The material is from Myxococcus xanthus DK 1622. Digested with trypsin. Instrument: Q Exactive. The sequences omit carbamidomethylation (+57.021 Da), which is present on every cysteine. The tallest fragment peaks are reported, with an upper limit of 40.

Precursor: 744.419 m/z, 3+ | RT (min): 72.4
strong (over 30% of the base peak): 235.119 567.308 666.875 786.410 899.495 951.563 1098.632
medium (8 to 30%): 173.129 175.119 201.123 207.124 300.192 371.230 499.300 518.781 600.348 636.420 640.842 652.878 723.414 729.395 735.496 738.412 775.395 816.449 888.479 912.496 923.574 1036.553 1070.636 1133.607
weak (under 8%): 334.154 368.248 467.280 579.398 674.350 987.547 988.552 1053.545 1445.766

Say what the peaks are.
175.119 -> y1 +R, 499.300 -> y4 +PVQ, 600.348 -> y5 +T, 729.395 -> y6 +E, 786.410 -> y7 +G, 899.495 -> y8 +L, 1036.553 -> y9 +H, 518.781 -> y9^2, 1133.607 -> y10 +P, 567.308 -> y10^2, 640.842 -> y11^2 +F, 579.398 -> b5, 636.420 -> b6 +G, 368.248 -> b7^2 +V, 951.563 -> b9 +SE, 1098.632 -> b10 +F, 666.875 -> b12^2 +PH, 723.414 -> b13^2 +L, 816.449 -> b15^2 +GE, 467.280 -> b9-18^2, 923.574 -> a9, 1070.636 -> a10, 738.412 -> parent-18^3, 207.124 -> int(PH-28), 235.119 -> int(PH)

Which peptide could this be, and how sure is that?
RLPIVGVSEFPHLGETPVQR
Reliability: fairly high

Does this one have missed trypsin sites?
1 in total, after R1.